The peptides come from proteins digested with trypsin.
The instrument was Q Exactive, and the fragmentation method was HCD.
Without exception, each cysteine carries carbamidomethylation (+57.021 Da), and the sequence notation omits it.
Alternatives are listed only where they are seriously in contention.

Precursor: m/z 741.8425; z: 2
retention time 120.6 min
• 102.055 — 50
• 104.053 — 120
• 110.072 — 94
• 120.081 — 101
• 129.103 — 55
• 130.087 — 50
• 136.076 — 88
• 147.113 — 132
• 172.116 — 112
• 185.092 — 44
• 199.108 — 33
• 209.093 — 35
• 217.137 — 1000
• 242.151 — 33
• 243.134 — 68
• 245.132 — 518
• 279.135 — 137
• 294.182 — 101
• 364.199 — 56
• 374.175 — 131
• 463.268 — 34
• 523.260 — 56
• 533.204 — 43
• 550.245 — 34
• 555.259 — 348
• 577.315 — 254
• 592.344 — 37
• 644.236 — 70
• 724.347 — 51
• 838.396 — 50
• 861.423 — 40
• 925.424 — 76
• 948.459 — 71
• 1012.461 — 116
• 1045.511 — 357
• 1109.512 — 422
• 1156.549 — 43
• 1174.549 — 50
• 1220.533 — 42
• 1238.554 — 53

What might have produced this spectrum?
MLEPSSNM(ox)PWFK (confidence 0.99)

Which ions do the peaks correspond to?
a2: 217.137
b2: 245.132
y9: 1109.512
y9-CH4SO: 1045.511
y9^2+: 555.259
y4: 577.315
y1: 147.113
b3: 374.175
M immonium: 104.053
y8: 1012.461
F immonium: 120.081
y2: 294.182
y7: 925.424
y8-CH4SO: 948.459
LE internal: 243.134
y9-CH4SO^2+: 523.260
y1-H2O: 129.103
y10: 1238.554
y5: 724.347
y10-CH4SO: 1174.549
E immonium: 102.055
y6: 838.396
y1-NH3: 130.087
PS internal: 185.092
PSSNM(ox) internal: 533.204
y10-H2O: 1220.533
y7-CH4SO: 861.423

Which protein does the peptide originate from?
Elongation factor 1-alpha 1 (EEF1A, Q90835, Gallus gallus), residues 201 to 212 (shared; other genes: 3).

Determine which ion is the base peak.
Ion: a2. m/z: 217.137. Corresponds to the first 2 residues (ML), charge 1+, minus CO.